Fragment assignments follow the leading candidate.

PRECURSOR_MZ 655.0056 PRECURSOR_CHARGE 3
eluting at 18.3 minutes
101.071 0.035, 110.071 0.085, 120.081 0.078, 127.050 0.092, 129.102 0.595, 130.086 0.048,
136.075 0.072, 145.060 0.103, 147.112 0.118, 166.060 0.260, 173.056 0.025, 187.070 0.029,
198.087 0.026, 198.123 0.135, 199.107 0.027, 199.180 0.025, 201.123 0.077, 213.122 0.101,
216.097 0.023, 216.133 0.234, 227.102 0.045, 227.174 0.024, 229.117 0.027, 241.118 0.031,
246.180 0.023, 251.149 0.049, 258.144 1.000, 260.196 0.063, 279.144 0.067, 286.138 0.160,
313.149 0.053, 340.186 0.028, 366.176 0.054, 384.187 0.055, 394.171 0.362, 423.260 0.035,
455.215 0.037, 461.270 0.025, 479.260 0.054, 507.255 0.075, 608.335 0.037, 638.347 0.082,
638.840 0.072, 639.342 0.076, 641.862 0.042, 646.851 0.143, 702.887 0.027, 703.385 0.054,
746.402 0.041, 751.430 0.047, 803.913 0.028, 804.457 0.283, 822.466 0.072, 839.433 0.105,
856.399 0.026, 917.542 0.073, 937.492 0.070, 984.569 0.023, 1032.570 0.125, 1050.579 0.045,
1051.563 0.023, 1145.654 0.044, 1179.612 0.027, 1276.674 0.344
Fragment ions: 147.112 y(1); 260.196 y(2); 423.260 y(3); 638.347 y(5); 751.430 y(6); 822.466 y(7); 937.492 y(8); 1050.579 y(9); 1179.612 y(10); 1276.674 y(11); 638.840 y(11) 2+; 702.887 y(12) 2+; 746.402 y(13) 2+; 803.913 y(14) 2+; 839.433 y(15) 2+; 173.056 b(1); 286.138 b(2); 129.102 y(1)-H2O; 130.086 y(1)-NH3; 804.457 y(7)-H2O; 1032.570 y(9)-H2O; 145.060 a(1); 258.144 a(2); 187.070 int(AD); 198.087 int(NT-H2O); 198.123 int(SK-H2O); 199.107 int(PE-CO); 201.123 int(LD-CO); 216.097 int(NT); 216.133 int(SK); 227.102 int(PE); 229.117 int(LD); 340.186 int(PEL); 136.075 Imm-Y; 639.342 y(11) 2+ 13C
Peptide matches:
  [Carbamidomethyl]-DLADSKPELDALNTYLK (confidence 70%)
  D[Carbamidomethyl]LADSKPELDALNTYLK (confidence 15%)
The site of the modification is ambiguous.
From protein: Large ribosomal subunit protein uL10 (rplp0, P22685) | Position in protein: 66-82 | Organism: Dictyostelium discoideum

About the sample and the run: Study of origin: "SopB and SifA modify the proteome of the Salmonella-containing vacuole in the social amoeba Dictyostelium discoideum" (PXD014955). Species in the dataset: Dictyostelium discoideum and Salmonella enterica subsp. enterica serovar Typhimurium str. 14028S. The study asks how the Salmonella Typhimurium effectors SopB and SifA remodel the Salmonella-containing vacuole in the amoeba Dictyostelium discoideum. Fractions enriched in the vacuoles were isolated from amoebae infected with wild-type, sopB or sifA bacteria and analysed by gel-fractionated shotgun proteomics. Recorded for this sample: fraction: gel slice 7. Proteins were subjected to digestion with trypsin. Acquired on Q Exactive with HCD.